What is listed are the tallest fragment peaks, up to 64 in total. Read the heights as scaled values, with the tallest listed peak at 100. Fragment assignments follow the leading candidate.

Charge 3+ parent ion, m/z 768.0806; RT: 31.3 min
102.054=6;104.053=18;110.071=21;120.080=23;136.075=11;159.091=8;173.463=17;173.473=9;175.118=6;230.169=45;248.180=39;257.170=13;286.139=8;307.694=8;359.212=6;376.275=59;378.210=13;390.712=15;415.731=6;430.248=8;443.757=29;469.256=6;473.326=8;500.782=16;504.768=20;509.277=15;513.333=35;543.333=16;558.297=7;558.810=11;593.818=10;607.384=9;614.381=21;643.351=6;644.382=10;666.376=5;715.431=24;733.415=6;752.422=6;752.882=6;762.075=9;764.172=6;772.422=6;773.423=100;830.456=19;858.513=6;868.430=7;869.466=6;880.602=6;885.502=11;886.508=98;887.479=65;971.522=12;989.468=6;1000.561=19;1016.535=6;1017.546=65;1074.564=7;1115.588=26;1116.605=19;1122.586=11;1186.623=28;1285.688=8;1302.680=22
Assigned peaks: y1 (376.275), y2 (513.333), y2 2+ (257.170), y3 (614.381), y3 2+ (307.694), y4 (715.431), y5 (830.456), y5 2+ (415.731), y6 (887.479), y7 (1000.561), y7 2+ (500.782), y8 (1115.588), y8 2+ (558.297), y9 (1186.623), y9 2+ (593.818), y10 (1285.688), y10 2+ (643.351), b1 (359.212), b2 (430.248), b3 (543.333), b4 (644.382), b5 (773.423), b6 (886.508), b7 (1017.546), b8 (1116.605), b10 (1302.680), y6-H2O (869.466), a6 (858.513), parent-H2O 3+ (762.075), int(VAD) (286.139), imm E (102.054), imm M (104.053), imm H (110.071), intact tag (230.169)
Top hit: [+229.1629]-EAITEIMVADLGDTTHK[+229.1629]
Posterior probability: 99%
Alternative assignments: -
Calculated monoisotopic mass: 2301.2292 Da
Error: -4.0 ppm
Explained intensity: 71%
Bonds covered: 16 of 16
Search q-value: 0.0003
Protein: Protein CFT1 (CTHT_0058560, G0SCW0)
Taxon: Chaetomium thermophilum
Residues the ladder does not order: none

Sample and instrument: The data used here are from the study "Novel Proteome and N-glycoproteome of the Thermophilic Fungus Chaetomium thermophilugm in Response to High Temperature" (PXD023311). The sample is from Thermochaetoides thermophila. Conditions of this sample: strain: CGMCC 3.17990; material: mycelium; medium: CCM medium; time: 3 days growth; temperature: 30, 50 and 55 °C mixed in one TMT set; fraction: 12. Protease: trypsin. Which instrument and fragmentation? Q Exactive Plus and HCD.